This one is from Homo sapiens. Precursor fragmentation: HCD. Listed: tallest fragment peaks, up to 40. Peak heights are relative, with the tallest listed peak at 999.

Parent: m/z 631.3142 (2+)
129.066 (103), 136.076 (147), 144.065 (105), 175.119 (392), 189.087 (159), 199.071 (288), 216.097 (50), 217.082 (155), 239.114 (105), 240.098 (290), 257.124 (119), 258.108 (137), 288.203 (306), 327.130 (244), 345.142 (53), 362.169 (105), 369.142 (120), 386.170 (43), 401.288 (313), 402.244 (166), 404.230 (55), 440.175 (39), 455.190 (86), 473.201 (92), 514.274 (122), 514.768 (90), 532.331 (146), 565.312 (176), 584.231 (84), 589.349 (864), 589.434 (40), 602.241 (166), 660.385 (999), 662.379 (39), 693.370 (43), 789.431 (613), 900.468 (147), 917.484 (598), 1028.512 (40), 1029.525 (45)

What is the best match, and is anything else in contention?
DTQQEAGMLLR
P(correct): 99%

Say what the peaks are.
660.385 y6, 589.349 y5, 789.431 y7, 917.484 y8, 175.119 y1, 401.288 y3, 288.203 y2, 240.098 internal QE-18, 199.071 b2-18, 327.130 b3-18, 602.241 b5, 189.087 a2, 217.082 b2, 900.468 y8-17, 532.331 y4, 258.108 internal QE, 514.274 y9-18^2, 257.124 internal QQ, 129.066 internal AG, 473.201 b4, 514.768 y9-17^2, 455.190 b4-18, 584.231 b5-18, 345.142 b3, 386.170 internal QQE, 1028.512 y9-17

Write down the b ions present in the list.
b2, b3, b4 and b5.

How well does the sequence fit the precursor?
Computed m/z 631.3139, giving +0.5 ppm error.